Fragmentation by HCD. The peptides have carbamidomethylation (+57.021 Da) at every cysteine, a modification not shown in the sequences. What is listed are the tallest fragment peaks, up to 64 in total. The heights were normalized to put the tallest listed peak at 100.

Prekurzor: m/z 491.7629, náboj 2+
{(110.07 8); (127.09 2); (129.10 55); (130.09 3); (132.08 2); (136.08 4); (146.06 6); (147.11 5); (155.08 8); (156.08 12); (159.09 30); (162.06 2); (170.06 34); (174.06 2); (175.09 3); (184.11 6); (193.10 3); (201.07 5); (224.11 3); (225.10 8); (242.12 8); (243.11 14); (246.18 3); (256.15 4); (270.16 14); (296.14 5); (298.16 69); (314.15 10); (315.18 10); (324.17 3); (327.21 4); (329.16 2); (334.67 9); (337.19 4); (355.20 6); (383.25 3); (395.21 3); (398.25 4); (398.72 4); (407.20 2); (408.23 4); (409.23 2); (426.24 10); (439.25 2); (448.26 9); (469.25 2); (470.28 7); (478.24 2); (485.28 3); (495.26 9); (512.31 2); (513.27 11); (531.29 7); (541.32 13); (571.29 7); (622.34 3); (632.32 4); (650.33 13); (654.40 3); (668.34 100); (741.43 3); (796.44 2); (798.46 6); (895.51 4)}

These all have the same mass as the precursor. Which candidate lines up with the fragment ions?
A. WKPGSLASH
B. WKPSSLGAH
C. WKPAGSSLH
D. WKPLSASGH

Candidate A, WKPGSLASH. Matched b and y ions: 9 for A, 7 for B, 7 for C and 7 for D.

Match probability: 0.99
Annotation:
110.07 → immonium H
127.09 → int PG-CO
155.08 → int PG
156.08 → y1
159.09 → immonium W
224.11 → int PGS-H2O
225.10 → y2-H2O
242.12 → int PGS
243.11 → y2
296.14 → y3-H2O
298.16 → b2-NH3
314.15 → y3
315.18 → b2
334.67 → y7(2+)
355.20 → int PGSL
395.21 → b3-NH3
398.72 → y8(2+)
409.23 → y4-H2O
426.24 → int PGSLA
513.27 → int PGSLAS
571.29 → y6
650.33 → y7-H2O
668.34 → y7
796.44 → y8